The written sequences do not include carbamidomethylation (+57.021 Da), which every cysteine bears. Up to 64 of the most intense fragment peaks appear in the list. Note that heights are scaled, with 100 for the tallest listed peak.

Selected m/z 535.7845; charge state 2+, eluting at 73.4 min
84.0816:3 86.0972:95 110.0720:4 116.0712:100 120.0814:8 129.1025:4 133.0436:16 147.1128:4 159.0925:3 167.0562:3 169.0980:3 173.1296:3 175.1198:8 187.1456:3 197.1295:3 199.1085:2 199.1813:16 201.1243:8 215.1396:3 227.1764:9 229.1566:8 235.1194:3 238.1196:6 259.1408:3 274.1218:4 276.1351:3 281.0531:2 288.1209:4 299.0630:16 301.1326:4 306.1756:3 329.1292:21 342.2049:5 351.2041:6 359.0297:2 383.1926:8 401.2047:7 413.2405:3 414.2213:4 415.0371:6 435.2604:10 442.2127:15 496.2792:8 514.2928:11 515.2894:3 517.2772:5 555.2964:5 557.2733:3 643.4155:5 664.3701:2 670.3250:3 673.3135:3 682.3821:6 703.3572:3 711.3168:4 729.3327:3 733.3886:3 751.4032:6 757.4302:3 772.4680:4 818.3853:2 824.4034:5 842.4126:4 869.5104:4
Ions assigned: y1+ (116.0712), y2+ (229.1566), y5+ (557.2733), b2+ (227.1764), b3+ (342.2049), b4+ (413.2405), b5+ (514.2928), b7+ (682.3821), b8+ (842.4126), y4-H2O+ (442.2127), b5-H2O+ (496.2792), b7-H2O+ (664.3701), b8-H2O+ (824.4034), a2+ (199.1813), int. PA (169.0980), int. TP (199.1085), int. CL (274.1218), int. DAT (288.1209), int. PAC (329.1292), int. LDAT (401.2047), immonium L/I (86.0972), immonium C(cam) (133.0436)
Possible identities: {"ILDATPACLP": "99%"}
Chemical formula: C47H79N11O15S | Theoretical neutral mass: 1069.5478 Da | Share of listed intensity explained: 65% | Cleavages seen: 7 of 9 | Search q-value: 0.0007 | From protein: Cytosolic Fe-S cluster assembly factor NUBP2 (NUBP2, Q9Y5Y2) | Position in protein: 262-271 | Protein's organism: Homo sapiens | Stretches of unproven order: P6-A7

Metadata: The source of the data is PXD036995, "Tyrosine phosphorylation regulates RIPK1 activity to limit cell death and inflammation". Sample origin: Homo sapiens. Experimental condition: strain: HEK293T; material: cells; genotype: overexpression of Flag-tagged human RIPK1; treatment: anti-Flag pull-down of Flag-RIPK1; extract: anti-Flag immunoprecipitate, in-gel tryptic digest. The protease here was trypsin. Instrument: Orbitrap Fusion, HCD.